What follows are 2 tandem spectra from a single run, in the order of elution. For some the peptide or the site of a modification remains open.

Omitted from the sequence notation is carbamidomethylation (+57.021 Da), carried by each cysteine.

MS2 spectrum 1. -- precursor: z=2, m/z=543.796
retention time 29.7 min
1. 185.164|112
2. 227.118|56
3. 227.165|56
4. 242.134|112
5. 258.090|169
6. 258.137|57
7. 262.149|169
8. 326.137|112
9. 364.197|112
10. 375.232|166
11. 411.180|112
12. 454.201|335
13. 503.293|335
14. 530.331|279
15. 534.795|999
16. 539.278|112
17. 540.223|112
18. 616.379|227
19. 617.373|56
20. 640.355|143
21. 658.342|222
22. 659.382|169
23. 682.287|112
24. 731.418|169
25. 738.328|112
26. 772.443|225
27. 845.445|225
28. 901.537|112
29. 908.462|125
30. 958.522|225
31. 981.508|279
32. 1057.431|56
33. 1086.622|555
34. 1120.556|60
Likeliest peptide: QINDIQLSR
Probability correct: 0.98
Fragment assignments: p-H2O 2+ at 534.80, b4-NH3 at 454.20, y4 at 503.29, y5 at 616.38, y7 at 845.45, y8 at 958.52, y2 at 262.15, y6 at 731.42, y3 at 375.23, y5 isotope at 617.37

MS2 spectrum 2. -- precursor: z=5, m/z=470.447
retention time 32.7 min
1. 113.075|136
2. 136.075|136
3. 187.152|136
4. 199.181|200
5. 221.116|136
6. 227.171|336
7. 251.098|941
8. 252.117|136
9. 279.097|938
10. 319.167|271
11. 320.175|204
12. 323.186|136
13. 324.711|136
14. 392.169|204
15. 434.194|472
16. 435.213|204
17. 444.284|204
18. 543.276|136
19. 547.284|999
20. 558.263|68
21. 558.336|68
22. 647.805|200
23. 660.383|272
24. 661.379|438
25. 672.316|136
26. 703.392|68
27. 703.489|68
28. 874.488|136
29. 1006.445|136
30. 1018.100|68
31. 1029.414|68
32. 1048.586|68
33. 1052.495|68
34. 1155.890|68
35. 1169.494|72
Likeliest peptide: no confident match

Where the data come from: The proteins were cleaved with trypsin.